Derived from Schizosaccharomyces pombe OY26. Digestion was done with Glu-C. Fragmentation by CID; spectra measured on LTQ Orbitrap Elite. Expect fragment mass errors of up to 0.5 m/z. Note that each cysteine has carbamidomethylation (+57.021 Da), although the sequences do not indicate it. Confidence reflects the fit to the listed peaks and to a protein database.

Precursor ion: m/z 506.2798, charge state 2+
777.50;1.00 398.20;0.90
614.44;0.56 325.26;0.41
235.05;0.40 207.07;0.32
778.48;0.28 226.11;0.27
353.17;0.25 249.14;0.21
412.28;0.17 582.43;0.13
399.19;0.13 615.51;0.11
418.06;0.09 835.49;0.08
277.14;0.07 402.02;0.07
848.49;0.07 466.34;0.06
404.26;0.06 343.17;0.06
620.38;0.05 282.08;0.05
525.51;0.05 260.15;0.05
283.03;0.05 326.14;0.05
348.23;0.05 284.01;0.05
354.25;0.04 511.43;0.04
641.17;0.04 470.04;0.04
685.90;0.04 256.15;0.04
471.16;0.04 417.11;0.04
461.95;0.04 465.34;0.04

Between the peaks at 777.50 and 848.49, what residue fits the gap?
Gap of 70.99 observed, consistent with residue mass 71.04 for alanine (A).

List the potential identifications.
  YAYIPKVSA (high, 99%)

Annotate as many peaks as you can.
777.50 y7+ | 398.20 b3+ | 614.44 y6+ | 235.05 b2+ | 207.07 a2+ | 778.48 y7+ iso1 | 399.19 b3+ iso1 | 615.51 y6+ iso1 | 835.49 b7+ | 848.49 y8+ | 404.26 y4+

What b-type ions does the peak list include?
b2, b3 and b7.